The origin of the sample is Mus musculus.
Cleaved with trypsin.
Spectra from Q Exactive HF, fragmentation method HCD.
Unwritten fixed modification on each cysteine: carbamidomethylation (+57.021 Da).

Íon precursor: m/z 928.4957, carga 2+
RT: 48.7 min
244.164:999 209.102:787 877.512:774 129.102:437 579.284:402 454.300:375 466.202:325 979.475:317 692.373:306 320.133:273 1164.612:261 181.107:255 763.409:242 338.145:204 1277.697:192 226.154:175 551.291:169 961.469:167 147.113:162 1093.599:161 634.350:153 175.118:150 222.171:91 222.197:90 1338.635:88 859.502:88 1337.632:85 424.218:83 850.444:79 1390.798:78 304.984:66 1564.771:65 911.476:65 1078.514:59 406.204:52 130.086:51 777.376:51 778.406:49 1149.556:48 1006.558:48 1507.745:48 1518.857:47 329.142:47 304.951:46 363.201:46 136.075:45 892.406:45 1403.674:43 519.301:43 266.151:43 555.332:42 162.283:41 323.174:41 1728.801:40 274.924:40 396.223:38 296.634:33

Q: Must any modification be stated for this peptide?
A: No, none.

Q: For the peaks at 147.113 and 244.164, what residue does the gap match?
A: gap=97.051; residue=proline (P); residue mass=97.053

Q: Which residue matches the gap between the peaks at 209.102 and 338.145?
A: Delta = 129.043; match: glutamate (E) (residue mass 129.043).

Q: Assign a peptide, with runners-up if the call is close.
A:
1. HAEQLLASEPPAGTPLPK - 99%

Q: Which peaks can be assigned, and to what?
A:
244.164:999[y2] 209.102:787[b2] 877.512:774[y9] 129.102:437[y1-H2O] 579.284:402[b5] 454.300:375[y4] 466.202:325[b4] 979.475:317[b9] 692.373:306[b6] 320.133:273[b3-H2O] 1164.612:261[y12] 181.107:255[a2] 763.409:242[b7] 338.145:204[b3] 1277.697:192[y13] 226.154:175[y2-H2O] 551.291:169[a5] 961.469:167[b9-H2O] 147.113:162[y1] 1093.599:161[y11] 634.350:153[?] 175.118:150[?] 222.171:91[?] 222.197:90[?] 1338.635:88[?] 859.502:88[y9-H2O] 1337.632:85[?] 424.218:83[internal-PPAGT] 850.444:79[b8] 1390.798:78[y14] 304.984:66[?] 1564.771:65[?] 911.476:65[?] 1078.514:59[?] 406.204:52[?] 130.086:51[y1-NH3] 777.376:51[?] 778.406:49[?] 1149.556:48[?] 1006.558:48[y10] 1507.745:48[?] 1518.857:47[y15] 329.142:47[internal-AEQ] 304.951:46[?] 363.201:46[?] 136.075:45[?] 892.406:45[?] 1403.674:43[?] 519.301:43[?] 266.151:43[internal-PPA] 555.332:42[?] 162.283:41[?] 323.174:41[?] 1728.801:40[?] 274.924:40[?] 396.223:38[?] 296.634:33[?]
Probably mixed in: KYGGISTASVDFEQPTR (2+), giving y1 175.118, b4 406.204, b8 778.406, y9 1078.514, y10 1149.556, y12 1337.632